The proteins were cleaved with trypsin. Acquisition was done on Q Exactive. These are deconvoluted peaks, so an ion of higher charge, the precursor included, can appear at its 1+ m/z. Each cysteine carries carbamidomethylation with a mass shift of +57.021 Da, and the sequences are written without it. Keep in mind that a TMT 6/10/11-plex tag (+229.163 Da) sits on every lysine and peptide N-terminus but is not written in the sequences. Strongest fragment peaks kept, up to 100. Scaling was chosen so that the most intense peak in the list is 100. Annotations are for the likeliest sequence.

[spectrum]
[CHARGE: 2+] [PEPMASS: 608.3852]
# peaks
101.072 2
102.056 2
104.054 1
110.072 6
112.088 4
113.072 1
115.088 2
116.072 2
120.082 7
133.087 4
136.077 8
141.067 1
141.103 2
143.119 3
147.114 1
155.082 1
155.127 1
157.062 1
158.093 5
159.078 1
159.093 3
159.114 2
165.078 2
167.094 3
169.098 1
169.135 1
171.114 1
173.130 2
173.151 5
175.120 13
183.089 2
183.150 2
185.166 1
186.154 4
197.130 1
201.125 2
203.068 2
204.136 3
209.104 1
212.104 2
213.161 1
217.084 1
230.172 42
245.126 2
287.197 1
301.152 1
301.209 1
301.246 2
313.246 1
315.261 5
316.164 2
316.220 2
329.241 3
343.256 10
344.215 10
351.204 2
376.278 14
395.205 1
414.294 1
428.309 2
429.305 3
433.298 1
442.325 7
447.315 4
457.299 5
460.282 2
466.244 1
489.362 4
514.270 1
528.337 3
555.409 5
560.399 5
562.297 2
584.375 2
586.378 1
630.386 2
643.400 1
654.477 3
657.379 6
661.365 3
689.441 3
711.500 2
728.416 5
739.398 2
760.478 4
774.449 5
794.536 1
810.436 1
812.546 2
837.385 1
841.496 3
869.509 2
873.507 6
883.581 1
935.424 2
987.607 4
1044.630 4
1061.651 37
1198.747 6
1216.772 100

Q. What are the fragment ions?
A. y1+ +R (175.120), y6+ (562.297), y7+ +V (661.365), y8+ +L (774.449), b1+ +L (343.256), b2+ +V (442.325), b3+ +L (555.409), b4+ +V (654.477), b5+ +G (711.500), b6+ +T (812.546), b7+ +A (883.581), y1-NH3+ (158.093), y2-NH3+ (245.126), y3-NH3+ (316.164), b6-H2O+ (794.536), a1+ (315.261), imm. R-NH3 (112.088), cleaved tag (230.172)

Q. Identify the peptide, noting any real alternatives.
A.
- LVLVGTAASR [0.99]

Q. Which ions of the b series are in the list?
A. b1, b2, b3, b4, b5, b6 and b7.

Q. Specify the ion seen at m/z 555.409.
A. m/z 555.409 is identified as b3+, representing the first 3 residues (LVL), charge 1+.

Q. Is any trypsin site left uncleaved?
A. It has none.

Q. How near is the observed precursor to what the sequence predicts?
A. Expected m/z 608.3848; deviation +0.7 ppm.